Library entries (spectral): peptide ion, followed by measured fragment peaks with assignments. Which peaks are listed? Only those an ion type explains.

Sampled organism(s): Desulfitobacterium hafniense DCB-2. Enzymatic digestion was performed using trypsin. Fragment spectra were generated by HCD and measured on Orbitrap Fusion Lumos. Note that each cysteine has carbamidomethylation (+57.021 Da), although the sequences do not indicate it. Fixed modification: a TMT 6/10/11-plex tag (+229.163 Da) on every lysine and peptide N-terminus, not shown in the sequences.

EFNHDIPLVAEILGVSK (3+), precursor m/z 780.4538
110.072: 13% H immonium
120.081: 9% F immonium
183.150: 19% int(IP-CO)
211.145: 24% int(IP)
230.171: 41% cleaved tag
300.157: 8% int(VAE)
310.214: 17% int(PLV)
359.214: 15% b1
376.278: 35% y1
379.197: 10% b4++
436.710: 100% b5++
463.310: 51% y2
493.253: 43% b6++
510.294: 18% int(PLVAE)
541.779: 29% b7++
619.401: 61% y4
620.328: 33% b3
732.485: 32% y5
747.893: 9% b11++
845.565: 14% y6
872.414: 67% b5
957.499: 9% a6
985.496: 46% b6
Match probability: 99%

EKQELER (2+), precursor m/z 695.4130
158.093: 7% y1-NH3
175.120: 93% y1
230.171: 56% cleaved tag
304.163: 8% y2
331.220: 8% a1
359.215: 16% b1
417.247: 37% y3
487.292: 31% b4++
516.308: 19% y6++
543.834: 19% b5++
546.290: 9% y4
608.356: 27% b6++
674.350: 6% y5
686.406: 18% p-H2O++
686.898: 100% p-NH3++
716.474: 8% b2
816.539: 7% a3
844.533: 17% b3
945.579: 18% a4
973.574: 40% b4
1031.606: 25% y6
1086.659: 20% b5
Match probability: 99%

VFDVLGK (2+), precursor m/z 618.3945
120.081: 9% F immonium
230.171: 100% cleaved tag
263.104: 5% int(FD)
301.245: 25% a1
329.240: 30% b1
376.278: 13% y1
433.299: 28% y2
448.313: 4% a2
476.309: 10% b2
546.384: 23% y3
591.336: 84% b3
645.452: 31% y4
690.406: 20% b4
760.480: 15% y5
803.488: 15% b5
860.512: 5% b6
907.548: 35% y6
Match probability: 99%

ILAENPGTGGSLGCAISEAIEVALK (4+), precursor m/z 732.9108
173.131: 5% int(SL-CO)
201.124: 7% int(SL)
217.083: 6% int(SE)
230.171: 17% cleaved tag
243.134: 6% int(IE)
288.120: 7% int(SEA)
315.260: 7% a1
376.277: 62% y1
456.340: 11% b2
489.362: 47% y2
527.378: 17% b3
560.400: 56% y3
656.421: 36% b4
659.468: 25% y4
742.467: 15% a5
770.464: 100% b5
788.510: 28% y5
901.592: 15% y6
924.536: 10% b7
972.638: 8% y7
1139.630: 12% b10
1188.705: 9% y9
1208.660: 8% b11-H2O
1226.657: 7% b11
Match probability: 99%

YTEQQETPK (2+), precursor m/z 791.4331
230.171: 93% cleaved tag
240.099: 4% int(EQ-H2O)
257.125: 3% int(QQ)
258.109: 4% int(EQ)
359.157: 4% int(TEQ)
365.240: 21% a1
376.277: 17% y1
393.235: 31% b1
466.288: 6% a2
473.330: 100% y2
476.272: 2% b2-H2O
494.283: 18% b2
556.368: 3% y3-H2O
574.378: 23% y3
595.331: 14% a3
605.315: 3% b3-H2O
623.326: 35% b3
685.411: 5% y4-H2O
703.421: 15% y4
723.390: 11% a4
751.385: 29% b4
782.427: 6% p-H2O++
782.919: 7% p-NH3++
814.454: 7% y5-NH3
831.480: 10% y5
851.449: 9% a5
879.444: 29% b5
942.512: 5% y6-NH3
959.539: 8% y6
980.492: 15% a6
991.460: 4% b6-NH3
1008.487: 46% b6
1081.540: 12% a7
1088.580: 5% y7
1091.525: 7% b7-H2O
1092.513: 3% b7-NH3
1109.535: 30% b7
1189.630: 12% y8
Match probability: 99%